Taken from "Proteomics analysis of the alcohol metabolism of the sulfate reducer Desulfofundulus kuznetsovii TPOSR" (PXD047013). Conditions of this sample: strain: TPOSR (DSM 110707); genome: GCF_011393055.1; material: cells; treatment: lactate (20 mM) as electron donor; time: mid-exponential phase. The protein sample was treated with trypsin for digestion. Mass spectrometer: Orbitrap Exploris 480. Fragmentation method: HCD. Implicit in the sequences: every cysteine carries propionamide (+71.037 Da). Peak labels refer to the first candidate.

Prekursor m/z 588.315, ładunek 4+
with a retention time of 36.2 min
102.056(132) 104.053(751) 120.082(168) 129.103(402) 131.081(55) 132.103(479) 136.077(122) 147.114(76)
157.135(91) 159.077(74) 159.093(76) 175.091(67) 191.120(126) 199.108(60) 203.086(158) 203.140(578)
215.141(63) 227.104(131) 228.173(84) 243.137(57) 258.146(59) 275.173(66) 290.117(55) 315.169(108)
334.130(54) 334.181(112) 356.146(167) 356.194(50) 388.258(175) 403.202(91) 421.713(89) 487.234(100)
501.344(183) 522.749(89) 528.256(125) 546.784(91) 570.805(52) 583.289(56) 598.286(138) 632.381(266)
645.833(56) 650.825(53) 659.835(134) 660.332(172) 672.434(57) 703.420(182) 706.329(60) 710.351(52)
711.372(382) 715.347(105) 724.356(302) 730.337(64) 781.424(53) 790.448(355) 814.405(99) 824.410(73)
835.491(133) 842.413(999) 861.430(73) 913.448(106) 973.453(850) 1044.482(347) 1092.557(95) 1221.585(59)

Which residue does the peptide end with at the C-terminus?
Lysine, symbol K.

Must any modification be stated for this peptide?
The answer is no.

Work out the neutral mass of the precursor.
That works out to 2349.231 Da: (m/z − 1.00728) × 4.

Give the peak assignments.
147.114 y1 +K | 275.173 y2 +Q | 388.258 y3 +L | 501.344 y4 +I | 632.381 y5 +M | 703.420 y6 +A | 790.448 y7 +S | 228.173 b2 +VK | 1092.557 b9 | 546.784 b9++ | 659.835 b11++ +PE | 724.356 b12++ +E | 824.410 b14++ +IS | 129.103 y1-H2O | 258.146 y2-NH3 | 650.825 b11-H2O++ | 715.347 b12-H2O++ | 290.117 int. SAM | 356.146 int. PEE | 403.202 int. ISAM | 102.056 immonium E | 104.053 immonium M | 136.077 immonium Y | 660.332 b11++ iso1

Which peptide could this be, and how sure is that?
VKIDDKEYTPEEISAMILQK
Certainty: near certain

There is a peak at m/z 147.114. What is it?
The ion y1 gives the peak at m/z 147.114; it corresponds to the last residue (K), charge 1+.